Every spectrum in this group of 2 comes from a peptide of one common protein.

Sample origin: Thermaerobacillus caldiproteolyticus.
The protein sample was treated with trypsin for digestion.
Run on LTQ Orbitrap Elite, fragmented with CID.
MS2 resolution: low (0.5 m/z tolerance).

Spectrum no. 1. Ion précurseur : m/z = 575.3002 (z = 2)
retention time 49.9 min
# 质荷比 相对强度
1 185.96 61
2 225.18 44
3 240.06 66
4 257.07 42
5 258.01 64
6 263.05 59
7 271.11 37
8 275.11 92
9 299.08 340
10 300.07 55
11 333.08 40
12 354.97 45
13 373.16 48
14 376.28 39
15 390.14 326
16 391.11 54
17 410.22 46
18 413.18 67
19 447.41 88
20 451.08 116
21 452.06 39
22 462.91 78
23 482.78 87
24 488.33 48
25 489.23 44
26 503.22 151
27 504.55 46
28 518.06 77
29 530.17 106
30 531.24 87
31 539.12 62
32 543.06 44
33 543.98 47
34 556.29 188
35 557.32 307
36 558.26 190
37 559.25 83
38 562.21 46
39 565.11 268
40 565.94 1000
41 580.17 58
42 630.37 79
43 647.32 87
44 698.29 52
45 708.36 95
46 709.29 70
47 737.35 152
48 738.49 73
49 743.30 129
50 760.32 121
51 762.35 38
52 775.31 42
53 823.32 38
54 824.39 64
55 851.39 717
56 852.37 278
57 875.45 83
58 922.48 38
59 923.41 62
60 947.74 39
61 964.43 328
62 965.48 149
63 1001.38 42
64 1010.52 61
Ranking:
1. NAINYAIDQK (confident)
Annotation:
b2	185.96
y2-H2O	257.07
y2-NH3	258.01
a3	271.11
y2	275.11
b3	299.08
y3-NH3	373.16
y3	390.14
y3 isotope	391.11
b4	413.18
y8(2+)	482.78
y4	503.22
y5-H2O	556.29
parent-H2O(2+)	565.94
b6	647.32
y6	737.35
y6 isotope	738.49
b7-NH3	743.30
b7	760.32
y7	851.39
y7 isotope	852.37
b8	875.45
y8	964.43
y8 isotope	965.48

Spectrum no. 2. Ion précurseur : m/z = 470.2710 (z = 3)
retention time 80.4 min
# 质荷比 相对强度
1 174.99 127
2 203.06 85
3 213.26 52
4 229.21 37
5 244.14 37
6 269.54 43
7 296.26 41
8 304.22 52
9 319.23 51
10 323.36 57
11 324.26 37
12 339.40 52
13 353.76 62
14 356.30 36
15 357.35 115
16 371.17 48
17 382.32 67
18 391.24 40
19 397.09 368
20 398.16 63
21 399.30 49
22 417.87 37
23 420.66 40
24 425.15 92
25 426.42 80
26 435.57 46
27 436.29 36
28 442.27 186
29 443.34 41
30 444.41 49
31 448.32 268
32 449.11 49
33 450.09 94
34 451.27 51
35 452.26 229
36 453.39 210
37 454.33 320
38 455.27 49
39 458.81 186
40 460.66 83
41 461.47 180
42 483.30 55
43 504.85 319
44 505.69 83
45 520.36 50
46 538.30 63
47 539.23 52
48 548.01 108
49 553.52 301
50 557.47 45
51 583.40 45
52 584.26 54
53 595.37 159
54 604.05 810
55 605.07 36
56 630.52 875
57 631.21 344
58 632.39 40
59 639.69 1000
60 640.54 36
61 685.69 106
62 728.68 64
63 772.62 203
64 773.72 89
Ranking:
1. MATPHVSGALALIK (confident)
Annotation:
b2	203.06
b3	304.22
y4-H2O	426.42
y4	444.41
y10(2+)	504.85
b5-H2O	520.36
b5	538.30
y11(2+)	553.52
y5	557.47
y12(2+)	604.05
y13(2+)	639.69
y7	685.69
y8	772.62
y8 isotope	773.72

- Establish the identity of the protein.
  Major intracellular serine protease (HNR31_003402, A0A7V9Z9R1).

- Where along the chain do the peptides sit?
  NAINYAIDQK (138-147), MATPHVSGALALIK (252-265).

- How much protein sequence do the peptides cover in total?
  That is 24 of 324 residues, so 7%.